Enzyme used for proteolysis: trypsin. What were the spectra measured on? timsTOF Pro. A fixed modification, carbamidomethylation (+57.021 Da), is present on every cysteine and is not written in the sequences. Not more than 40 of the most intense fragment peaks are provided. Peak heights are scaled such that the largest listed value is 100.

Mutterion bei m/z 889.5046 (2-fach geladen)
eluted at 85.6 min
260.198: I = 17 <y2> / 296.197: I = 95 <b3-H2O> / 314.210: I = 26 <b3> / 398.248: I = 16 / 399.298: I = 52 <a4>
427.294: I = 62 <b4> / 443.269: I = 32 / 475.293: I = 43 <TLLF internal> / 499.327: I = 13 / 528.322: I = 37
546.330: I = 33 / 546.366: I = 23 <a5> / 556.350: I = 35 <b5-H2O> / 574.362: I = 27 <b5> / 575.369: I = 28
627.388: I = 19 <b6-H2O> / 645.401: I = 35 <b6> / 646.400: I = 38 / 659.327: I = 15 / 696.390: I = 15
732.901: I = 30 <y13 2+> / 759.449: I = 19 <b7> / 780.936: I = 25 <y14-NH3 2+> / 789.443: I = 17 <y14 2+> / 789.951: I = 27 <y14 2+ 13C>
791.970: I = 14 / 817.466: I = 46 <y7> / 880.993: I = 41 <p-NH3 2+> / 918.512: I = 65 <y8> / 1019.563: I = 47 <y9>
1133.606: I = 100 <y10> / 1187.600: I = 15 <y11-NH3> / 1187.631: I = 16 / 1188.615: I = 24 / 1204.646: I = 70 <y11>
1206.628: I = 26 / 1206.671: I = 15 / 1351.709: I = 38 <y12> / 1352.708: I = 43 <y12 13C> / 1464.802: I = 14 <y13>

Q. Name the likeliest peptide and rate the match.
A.
#1 VTLLFANTTTDDILLK | very high

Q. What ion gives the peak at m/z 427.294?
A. m/z 427.294 is assigned as b4, that is, the first 4 residues (VTLL), charge 1+.